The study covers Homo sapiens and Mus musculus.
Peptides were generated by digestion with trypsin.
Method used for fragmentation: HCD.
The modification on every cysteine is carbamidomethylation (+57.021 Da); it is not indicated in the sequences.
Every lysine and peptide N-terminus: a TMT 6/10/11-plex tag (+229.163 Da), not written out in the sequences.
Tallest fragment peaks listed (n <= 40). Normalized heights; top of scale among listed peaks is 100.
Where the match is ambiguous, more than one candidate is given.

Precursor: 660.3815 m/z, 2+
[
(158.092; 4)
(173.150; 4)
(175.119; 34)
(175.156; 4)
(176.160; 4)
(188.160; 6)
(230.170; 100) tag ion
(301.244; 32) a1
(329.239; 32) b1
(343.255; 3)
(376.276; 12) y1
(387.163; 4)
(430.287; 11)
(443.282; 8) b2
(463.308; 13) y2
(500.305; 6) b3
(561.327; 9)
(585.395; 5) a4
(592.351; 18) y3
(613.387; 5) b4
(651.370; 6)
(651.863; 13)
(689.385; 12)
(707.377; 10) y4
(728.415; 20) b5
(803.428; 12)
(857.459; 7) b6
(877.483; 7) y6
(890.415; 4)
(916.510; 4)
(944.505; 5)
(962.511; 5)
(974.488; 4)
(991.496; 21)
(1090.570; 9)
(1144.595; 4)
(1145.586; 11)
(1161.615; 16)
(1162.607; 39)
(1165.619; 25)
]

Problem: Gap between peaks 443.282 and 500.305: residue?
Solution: Subtraction gives 57.023, which matches the residue mass of glycine (G) (57.021).

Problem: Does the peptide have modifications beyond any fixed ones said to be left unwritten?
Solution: No, there is none to report.

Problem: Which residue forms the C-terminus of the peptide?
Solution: K (lysine).

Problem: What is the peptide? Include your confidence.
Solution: VNGLDESK (99%)
Probably mixed in: VTMQNLNDR, charge 2, m/z 660.35; its peaks: y1 175.119, b2 430.287, b3 561.327, b4 689.385, b5 803.428, y7 890.415, b6 916.510, b8 1145.586